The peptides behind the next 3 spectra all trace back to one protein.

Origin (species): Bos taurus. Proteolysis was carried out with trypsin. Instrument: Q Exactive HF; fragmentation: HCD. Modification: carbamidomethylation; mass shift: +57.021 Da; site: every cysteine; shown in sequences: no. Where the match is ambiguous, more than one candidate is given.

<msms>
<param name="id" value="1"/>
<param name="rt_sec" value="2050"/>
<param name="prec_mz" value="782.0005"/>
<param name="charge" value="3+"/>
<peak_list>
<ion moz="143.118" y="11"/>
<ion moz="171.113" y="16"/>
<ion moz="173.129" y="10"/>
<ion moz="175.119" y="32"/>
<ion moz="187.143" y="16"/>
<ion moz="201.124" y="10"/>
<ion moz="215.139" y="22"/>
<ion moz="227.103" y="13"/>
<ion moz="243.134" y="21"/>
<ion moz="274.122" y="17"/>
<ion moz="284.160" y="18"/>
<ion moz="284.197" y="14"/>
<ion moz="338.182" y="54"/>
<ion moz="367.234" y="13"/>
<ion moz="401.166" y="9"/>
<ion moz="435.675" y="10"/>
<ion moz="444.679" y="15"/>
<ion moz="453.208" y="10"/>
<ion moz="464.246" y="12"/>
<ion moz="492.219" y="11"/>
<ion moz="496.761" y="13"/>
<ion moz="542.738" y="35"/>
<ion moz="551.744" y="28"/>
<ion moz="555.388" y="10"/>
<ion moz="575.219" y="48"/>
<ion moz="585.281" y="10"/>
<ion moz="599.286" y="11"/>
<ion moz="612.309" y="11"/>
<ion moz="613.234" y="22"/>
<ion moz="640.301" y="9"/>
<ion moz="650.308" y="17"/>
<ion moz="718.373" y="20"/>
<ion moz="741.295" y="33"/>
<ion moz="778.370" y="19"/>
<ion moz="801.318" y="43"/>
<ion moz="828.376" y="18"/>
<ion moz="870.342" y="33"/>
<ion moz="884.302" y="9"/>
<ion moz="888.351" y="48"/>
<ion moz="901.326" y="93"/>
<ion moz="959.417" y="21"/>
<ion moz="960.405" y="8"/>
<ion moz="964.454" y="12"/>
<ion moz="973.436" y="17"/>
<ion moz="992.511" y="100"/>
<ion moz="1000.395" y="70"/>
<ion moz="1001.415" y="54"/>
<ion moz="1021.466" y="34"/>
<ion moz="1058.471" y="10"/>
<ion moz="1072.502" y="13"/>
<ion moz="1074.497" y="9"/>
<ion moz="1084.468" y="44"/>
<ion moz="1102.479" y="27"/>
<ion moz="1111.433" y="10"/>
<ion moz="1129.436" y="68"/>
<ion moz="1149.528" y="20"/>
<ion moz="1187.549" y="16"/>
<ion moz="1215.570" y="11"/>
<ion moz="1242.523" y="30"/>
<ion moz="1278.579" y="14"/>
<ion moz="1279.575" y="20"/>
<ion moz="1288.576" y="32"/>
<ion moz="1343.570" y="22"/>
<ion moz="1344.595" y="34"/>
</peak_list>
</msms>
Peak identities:
173.129  int. SL-CO
175.119  y1
187.143  int. LT-CO
201.124  int. SL
215.139  int. LT
227.103  int. EP
243.134  int. LE
338.182  y2
401.166  b6++
435.675  b7-H2O++
444.679  b7++
453.208  y3
492.219  b8-H2O++
542.738  b9-H2O++
551.744  b9++
575.219  b4
599.286  b10-H2O++
613.234  y4
741.295  y5
801.318  b6
870.342  b7-H2O
884.302  y6-NH3
888.351  b7
901.326  y6
1000.395  y7
1084.468  b9-H2O
1102.479  b9
1111.433  y8-H2O
1129.436  y8
1215.570  b10
1242.523  y9
1343.570  y10
1344.595  b11
Match: RCEEPESLTLEVCQCDYR (confidence 99%)

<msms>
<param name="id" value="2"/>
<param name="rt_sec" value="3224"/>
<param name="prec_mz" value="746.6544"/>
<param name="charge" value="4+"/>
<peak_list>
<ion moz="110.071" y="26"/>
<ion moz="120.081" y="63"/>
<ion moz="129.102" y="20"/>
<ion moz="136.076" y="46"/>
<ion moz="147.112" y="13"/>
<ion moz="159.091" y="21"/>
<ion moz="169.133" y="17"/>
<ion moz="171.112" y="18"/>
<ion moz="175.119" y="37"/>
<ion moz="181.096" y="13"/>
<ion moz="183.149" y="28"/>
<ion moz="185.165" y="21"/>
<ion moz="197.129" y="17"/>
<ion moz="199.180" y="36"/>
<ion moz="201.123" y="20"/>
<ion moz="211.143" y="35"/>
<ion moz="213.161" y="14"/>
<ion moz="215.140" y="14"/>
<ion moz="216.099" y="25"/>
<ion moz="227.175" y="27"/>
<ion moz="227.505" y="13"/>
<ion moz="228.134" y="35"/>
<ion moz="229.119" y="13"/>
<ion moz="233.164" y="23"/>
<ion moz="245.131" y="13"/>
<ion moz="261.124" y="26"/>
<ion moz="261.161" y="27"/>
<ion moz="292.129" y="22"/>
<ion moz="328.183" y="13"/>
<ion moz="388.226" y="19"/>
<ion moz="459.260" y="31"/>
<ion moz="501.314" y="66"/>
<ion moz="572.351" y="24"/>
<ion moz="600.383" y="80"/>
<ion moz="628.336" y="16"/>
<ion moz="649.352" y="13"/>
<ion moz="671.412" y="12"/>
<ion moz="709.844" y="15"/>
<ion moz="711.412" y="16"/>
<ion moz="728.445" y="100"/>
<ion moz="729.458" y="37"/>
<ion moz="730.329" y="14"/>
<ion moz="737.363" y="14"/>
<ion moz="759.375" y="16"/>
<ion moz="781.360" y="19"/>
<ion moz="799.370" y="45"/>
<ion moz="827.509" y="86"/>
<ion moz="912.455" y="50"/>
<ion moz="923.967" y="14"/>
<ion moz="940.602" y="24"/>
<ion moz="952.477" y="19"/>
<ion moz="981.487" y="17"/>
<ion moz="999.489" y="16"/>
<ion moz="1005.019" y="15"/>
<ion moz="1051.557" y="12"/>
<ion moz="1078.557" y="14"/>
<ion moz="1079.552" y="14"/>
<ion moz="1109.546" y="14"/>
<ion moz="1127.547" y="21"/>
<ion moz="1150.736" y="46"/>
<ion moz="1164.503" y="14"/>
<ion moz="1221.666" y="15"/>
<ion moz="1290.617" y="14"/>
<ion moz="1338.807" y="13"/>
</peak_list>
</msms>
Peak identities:
110.071  Imm-H
120.081  Imm-F
136.076  Imm-Y
175.119  y1
183.149  int. PL-CO
185.165  int. VI-CO
199.180  int. LI-CO
201.123  int. IS
211.143  int. PL
213.161  int. VI
216.099  int. QS
227.175  int. LI
228.134  int. QV
292.129  int. QY
388.226  y3
501.314  y4
600.383  y5
709.844  b12++
711.412  y6-NH3
728.445  y6
759.375  b13++
781.360  b7-H2O
799.370  b7
827.509  y7
912.455  b8
940.602  y8
981.487  b9-H2O
999.489  b9
1109.546  b10-H2O
1127.547  b10
1150.736  y10
1290.617  b11
1338.807  y12
Match: AEFHQSVISQYQVQSTPLIVQVINVR (confidence 99%)

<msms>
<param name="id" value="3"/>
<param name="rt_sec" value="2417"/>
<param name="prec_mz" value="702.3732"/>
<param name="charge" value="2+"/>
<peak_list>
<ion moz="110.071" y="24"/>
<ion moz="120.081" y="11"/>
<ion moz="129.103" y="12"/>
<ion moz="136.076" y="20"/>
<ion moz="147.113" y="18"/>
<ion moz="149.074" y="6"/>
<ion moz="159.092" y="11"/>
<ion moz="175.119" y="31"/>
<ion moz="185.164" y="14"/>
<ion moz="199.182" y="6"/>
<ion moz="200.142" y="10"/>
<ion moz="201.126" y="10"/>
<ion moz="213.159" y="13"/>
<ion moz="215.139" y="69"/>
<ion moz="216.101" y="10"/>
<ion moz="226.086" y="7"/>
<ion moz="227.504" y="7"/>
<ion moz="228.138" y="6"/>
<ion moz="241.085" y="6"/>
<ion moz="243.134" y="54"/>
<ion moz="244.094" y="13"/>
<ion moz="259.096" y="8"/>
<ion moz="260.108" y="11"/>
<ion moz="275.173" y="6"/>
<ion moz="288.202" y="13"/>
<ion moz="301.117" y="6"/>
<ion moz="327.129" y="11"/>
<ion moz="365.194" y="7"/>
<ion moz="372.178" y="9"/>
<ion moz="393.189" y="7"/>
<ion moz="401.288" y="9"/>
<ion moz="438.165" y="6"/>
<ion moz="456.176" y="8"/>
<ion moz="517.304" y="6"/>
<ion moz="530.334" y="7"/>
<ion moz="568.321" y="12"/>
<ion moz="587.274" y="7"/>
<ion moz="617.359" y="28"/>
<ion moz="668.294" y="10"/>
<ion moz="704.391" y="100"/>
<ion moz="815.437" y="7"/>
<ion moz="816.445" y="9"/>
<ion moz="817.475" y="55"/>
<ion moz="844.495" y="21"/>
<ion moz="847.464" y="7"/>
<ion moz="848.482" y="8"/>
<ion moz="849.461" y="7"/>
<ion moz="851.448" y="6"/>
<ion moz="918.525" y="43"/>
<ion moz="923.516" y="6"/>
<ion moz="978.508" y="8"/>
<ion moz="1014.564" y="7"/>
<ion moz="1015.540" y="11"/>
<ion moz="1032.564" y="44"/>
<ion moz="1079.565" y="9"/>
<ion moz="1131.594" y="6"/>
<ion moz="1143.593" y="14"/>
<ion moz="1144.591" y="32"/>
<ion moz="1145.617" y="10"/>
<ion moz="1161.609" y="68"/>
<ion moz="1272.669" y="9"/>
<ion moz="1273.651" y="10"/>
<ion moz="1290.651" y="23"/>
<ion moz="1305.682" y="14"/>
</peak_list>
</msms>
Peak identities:
175.119  y1
215.139  a2
243.134  b2
244.094  int. EN
288.202  y2
372.178  b3
401.288  y3
530.334  y4
587.274  b5
617.359  y5
704.391  y6
817.475  y7
918.525  y8
1014.564  y9-H2O
1015.540  y9-NH3
1032.564  y9
1143.593  y10-H2O
1144.591  y10-NH3
1161.609  y10
1273.651  y11-NH3
1290.651  y11
Match: IEENTLSSELLR (confidence 99%)

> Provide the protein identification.
Desmoglein 3 (DSG3, E1BM91).

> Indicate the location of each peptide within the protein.
IEENTLSSELLR (275-286), AEFHQSVISQYQVQSTPLIVQVINVR (352-377), RCEEPESLTLEVCQCDYR (575-592).

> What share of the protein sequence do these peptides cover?
6% coverage, from 56 of 988 residues.